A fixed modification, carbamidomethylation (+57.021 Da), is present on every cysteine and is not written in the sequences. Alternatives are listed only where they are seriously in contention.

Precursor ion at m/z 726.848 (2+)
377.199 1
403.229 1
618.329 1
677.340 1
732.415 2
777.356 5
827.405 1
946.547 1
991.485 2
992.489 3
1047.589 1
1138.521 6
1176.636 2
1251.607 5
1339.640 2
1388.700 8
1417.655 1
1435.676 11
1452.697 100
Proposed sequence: NSIM[Oxidation]K[hydroxyisobutyryl]CDVDIR - weak
Neutral mass: 1451.681 Da
Fragment matches: 403.229 y3; 777.356 y6; 991.485 y7; 1138.521 y8; 1251.607 y9

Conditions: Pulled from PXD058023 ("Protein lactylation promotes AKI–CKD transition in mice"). The sample is from Mus musculus. The sample: material: kidney. The protease here was trypsin. The experiment used timsTOF Pro as its mass spectrometer. The software merged each recognised isotope cluster into one peak at charge 1.